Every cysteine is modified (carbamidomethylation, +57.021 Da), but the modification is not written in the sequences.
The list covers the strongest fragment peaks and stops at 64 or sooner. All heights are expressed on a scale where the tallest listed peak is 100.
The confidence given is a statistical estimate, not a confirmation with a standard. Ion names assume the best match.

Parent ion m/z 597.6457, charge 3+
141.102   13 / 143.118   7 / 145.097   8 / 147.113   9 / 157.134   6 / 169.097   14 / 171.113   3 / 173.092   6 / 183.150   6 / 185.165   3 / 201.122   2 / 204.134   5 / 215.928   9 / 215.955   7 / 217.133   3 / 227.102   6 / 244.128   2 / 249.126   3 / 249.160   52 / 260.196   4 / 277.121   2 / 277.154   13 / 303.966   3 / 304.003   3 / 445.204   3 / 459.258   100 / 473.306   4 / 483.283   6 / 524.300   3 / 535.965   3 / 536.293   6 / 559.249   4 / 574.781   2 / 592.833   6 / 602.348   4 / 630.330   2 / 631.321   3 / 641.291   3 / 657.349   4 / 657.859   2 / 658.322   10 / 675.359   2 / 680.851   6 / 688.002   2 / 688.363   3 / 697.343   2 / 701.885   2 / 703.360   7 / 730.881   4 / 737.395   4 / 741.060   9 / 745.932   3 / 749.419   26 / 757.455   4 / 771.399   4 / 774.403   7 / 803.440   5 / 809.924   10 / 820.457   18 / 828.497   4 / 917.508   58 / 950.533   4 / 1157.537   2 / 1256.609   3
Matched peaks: 145.097 -> a2 | 173.092 -> b2 | 244.128 -> b3 | 536.293 -> y9++ | 592.833 -> y10++ | 657.349 -> y11++ | 675.359 -> y5 | 730.881 -> y12++ | 774.403 -> y13++ | 809.924 -> y14++
Putative peptide: TAASFELPALDGRWTR - strong, 90%
Monoisotopic mass: 1789.9111 Da
Error: +2.3 ppm
Explained intensity: 10%
Bond coverage: 7 of 15
From protein: Collagen type XVIII alpha 1 chain (COL18A1, F1N6W9)
Position in protein: 582-597
Neutral mass: 1789.915 Da
Further peaks fit a co-eluting peptide: YLPAFENVLK, charge 2, m/z 597.33; its peaks: 147.113 -> y1 | 260.196 -> y2 | 277.154 -> b2 | 473.306 -> y4 | 602.348 -> y5 | 749.419 -> y6 | 820.457 -> y7 | 917.508 -> y8

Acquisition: Species sampled: Bos taurus. Testis tissue homogenized, digested with PreOmics iST kit; label-free DDA on Q Exactive HF-X with M-Class UPLC, C18 column, 85 min gradient. Sample details: material: testes parenchyma. Peptides were generated by digestion with trypsin. Ions fragmented via HCD.